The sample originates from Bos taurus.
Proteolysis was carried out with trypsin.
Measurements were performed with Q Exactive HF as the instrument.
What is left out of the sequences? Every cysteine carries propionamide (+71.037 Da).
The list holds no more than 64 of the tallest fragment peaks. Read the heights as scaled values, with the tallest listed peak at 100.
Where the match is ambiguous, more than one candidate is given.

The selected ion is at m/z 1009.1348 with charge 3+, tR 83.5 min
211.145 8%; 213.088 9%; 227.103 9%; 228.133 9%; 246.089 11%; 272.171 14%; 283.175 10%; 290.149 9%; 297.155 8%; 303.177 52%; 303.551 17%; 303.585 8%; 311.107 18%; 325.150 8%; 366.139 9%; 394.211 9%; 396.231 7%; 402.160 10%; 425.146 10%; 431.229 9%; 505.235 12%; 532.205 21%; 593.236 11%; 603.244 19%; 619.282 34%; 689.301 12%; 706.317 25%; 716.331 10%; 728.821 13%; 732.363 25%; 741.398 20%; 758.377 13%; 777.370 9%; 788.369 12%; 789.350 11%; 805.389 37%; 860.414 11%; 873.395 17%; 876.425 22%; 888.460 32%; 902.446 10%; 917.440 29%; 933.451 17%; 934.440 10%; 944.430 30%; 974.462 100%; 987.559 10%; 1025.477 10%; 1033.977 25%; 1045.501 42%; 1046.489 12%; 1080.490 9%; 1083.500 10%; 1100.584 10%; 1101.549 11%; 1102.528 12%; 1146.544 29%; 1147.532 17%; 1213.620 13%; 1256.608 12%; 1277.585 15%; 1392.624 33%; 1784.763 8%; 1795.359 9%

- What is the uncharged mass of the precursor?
  Neutral mass: 3024.383 Da; formula: (m/z − 1.00728) × 3.

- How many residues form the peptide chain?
  Number of residues: 28.

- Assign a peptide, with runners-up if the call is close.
  YM(ox)NPAIVAPDGFDIIDMTAGGQINSDQR, high

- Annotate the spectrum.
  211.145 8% unknown; 213.088 9% int PD; 227.103 9% unknown; 228.133 9% int IN; 246.089 11% unknown; 272.171 14% unknown; 283.175 10% unknown; 290.149 9% unknown; 297.155 8% unknown; 303.177 52% y2; 303.551 17% unknown; 303.585 8% unknown; 311.107 18% b2; 325.150 8% unknown; 366.139 9% unknown; 394.211 9% unknown; 396.231 7% unknown; 402.160 10% unknown; 425.146 10% b3; 431.229 9% unknown; 505.235 12% y4; 532.205 21% int PDGFD; 593.236 11% b5; 603.244 19% unknown; 619.282 34% y5; 689.301 12% b6-NH3; 706.317 25% b6; 716.331 10% unknown; 728.821 13% unknown; 732.363 25% y6; 741.398 20% unknown; 758.377 13% unknown; 777.370 9% unknown; 788.369 12% b7-NH3; 789.350 11% unknown; 805.389 37% b7; 860.414 11% y7; 873.395 17% unknown; 876.425 22% b8; 888.460 32% unknown; 902.446 10% unknown; 917.440 29% y8; 933.451 17% unknown; 934.440 10% unknown; 944.430 30% unknown; 974.462 100% y9; 987.559 10% unknown; 1025.477 10% unknown; 1033.977 25% unknown; 1045.501 42% y10; 1046.489 12% unknown; 1080.490 9% unknown; 1083.500 10% unknown; 1100.584 10% unknown; 1101.549 11% unknown; 1102.528 12% unknown; 1146.544 29% y11; 1147.532 17% unknown; 1213.620 13% unknown; 1256.608 12% unknown; 1277.585 15% y12; 1392.624 33% y13; 1784.763 8% unknown; 1795.359 9% unknown

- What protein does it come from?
  IQ motif containing GTPase activating protein 2 (IQGAP2, A0AAA9TLU6), residues 1112 to 1139.

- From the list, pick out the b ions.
  b2, b3, b5, b6, b7 and b8.

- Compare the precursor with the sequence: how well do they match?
  The expected m/z is 1009.1392, making the error -4.3 ppm.

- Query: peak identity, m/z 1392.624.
  Assignment for m/z 1392.624: y13, i.e. the last 13 residues (DMTAGGQINSDQR), charge 1+.